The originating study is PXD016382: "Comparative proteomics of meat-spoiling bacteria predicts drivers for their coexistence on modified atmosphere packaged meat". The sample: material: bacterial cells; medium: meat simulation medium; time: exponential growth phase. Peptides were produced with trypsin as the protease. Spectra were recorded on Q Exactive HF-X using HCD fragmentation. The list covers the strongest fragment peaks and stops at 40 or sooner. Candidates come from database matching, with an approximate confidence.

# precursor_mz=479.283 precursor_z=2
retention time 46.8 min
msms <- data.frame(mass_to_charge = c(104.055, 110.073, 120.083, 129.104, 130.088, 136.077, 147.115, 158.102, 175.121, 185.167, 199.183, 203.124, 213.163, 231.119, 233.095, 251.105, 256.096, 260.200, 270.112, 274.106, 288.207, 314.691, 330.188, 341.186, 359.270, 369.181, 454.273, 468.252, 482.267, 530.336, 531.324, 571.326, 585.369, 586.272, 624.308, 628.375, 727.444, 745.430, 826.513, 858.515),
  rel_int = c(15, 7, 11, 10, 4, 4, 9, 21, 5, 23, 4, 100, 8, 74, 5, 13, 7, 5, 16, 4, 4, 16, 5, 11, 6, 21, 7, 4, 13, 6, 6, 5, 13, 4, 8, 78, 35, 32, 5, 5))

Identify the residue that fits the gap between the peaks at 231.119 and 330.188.
Difference 99.069, in line with valine (V) (residue mass 99.068).

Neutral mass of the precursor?
By the relation M = (m/z − 1.00728) × 2, M is 956.551 Da.

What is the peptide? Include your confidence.
MVVPGDVLK (confidence 99%)

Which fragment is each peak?
  104.055 imm. M
  129.104 y1-H2O
  130.088 y1-NH3
  147.115 y1
  185.167 int. VL-CO
  203.124 a2
  213.163 int. VL
  231.119 b2
  260.200 y2
  270.112 int. PGD
  314.691 y6^2
  330.188 b3
  359.270 y3
  369.181 int. VPGD
  482.267 int. PGDVL
  531.324 y5
  628.375 y6
  727.444 y7
  826.513 y8

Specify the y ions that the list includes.
y1, y2, y3, y5, y6, y7 and y8.

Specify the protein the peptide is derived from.
3-hydroxyacyl-[acyl-carrier-protein] dehydratase FabZ (fabZ, A0AB35FXI3, Leuconostoc gelidum), residues 98 to 106 (shared; other genes: 1).

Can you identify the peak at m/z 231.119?
The annotation at m/z 231.119 is b2, which stands for the first 2 residues (MV), charge 1+.

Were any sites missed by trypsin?
None present.